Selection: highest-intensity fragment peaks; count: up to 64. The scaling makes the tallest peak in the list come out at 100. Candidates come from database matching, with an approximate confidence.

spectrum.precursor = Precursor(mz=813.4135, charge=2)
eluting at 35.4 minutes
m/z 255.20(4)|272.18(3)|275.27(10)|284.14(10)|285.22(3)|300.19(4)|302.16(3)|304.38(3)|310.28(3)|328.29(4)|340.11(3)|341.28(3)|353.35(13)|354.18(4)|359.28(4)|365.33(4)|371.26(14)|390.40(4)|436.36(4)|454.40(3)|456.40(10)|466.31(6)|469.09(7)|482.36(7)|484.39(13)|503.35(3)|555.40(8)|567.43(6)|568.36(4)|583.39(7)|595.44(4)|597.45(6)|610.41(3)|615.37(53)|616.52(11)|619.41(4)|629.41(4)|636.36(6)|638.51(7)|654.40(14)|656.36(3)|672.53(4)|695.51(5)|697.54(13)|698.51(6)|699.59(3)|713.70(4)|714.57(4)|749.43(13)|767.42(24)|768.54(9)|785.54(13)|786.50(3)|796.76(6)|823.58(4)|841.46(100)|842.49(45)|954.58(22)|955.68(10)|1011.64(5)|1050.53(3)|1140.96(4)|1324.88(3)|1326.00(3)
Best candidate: ATEPSWIPEPGADKK 0.99
Modifications: none; Chemical formula: C73H112N18O24; Theoretical neutral mass: 1624.8097 Da; Error: +1.7 ppm; Explained intensity: 61%; Cleavages seen: 6 of 14; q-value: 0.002; Protein match: Testis-specific serine/threonine-protein kinase 1 (Tssk1b, Q61241); Protein positions: 293-307; Measured neutral mass: 1624.812 Da; Order not fixed by the main ion series: A1-E3, P4-W6, P8-E9, P10-A12
Labelled peaks:
275.27 → y2+
390.40 → y3+
615.37 → y6+
841.46 → y8+
954.58 → y9+
1324.88 → y12+
302.16 → b3+
785.54 → b7+
1011.64 → b9+
597.45 → y6-H2O+
284.14 → b3-H2O+
654.40 → b6-H2O+
767.42 → b7-H2O+
371.26 → a4+
616.52 → y6+ isotope
768.54 → b7-H2O+ isotope
786.50 → b7+ isotope
842.49 → y8+ isotope
955.68 → y9+ isotope

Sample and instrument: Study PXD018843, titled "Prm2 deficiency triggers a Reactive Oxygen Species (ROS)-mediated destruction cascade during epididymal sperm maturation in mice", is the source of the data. The sample under study is from Mus musculus. Proteins were digested with trypsin. Note that the data were acquired on LTQ Orbitrap Elite with CID fragmentation. MS2 resolution: low (0.5 m/z tolerance).